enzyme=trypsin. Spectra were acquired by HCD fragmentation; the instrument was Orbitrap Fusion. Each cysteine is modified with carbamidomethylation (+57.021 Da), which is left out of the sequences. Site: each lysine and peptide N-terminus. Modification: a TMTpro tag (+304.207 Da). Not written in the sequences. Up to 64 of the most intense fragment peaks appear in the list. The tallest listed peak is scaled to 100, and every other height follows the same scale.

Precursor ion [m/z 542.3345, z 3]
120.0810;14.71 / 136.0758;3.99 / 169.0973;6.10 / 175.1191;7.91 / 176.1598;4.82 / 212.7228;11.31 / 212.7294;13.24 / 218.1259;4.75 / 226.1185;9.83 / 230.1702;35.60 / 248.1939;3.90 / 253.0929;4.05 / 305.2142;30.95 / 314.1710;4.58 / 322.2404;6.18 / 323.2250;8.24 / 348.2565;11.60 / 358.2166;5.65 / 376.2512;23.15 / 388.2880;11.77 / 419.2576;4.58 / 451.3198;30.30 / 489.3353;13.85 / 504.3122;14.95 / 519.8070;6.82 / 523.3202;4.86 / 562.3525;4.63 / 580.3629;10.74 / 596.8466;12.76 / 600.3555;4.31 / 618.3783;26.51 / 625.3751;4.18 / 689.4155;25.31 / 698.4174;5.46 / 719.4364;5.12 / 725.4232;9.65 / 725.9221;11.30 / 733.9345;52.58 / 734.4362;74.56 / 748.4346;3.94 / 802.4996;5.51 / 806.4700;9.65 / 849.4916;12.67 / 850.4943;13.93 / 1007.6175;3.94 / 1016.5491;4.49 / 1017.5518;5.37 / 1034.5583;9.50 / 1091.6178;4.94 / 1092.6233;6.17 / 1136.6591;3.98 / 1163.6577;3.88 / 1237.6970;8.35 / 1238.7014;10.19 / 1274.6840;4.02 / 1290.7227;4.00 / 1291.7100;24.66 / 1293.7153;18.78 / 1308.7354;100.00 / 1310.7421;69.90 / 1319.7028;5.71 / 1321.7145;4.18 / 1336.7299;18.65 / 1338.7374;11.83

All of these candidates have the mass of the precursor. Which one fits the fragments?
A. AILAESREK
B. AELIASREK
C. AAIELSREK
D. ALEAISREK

Best fit: D
Matched b and y ion counts: 8 for A, 9 for B, 7 for C and 12 for D.

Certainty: confident, 99%
Annotation: 451.3198 -> y1; 580.3629 -> y2; 1007.6175 -> y6; 504.3122 -> y6²⁺; 1136.6591 -> y7; 625.3751 -> y8²⁺; 376.2512 -> b1; 489.3353 -> b2; 618.3783 -> b3; 689.4155 -> b4; 802.4996 -> b5; 523.3202 -> b7²⁺; 562.3525 -> y2-H2O; 719.4364 -> y3-NH3; 806.4700 -> y4-NH3; 348.2565 -> a1; 314.1710 -> int. LEA; 305.2142 -> intact tag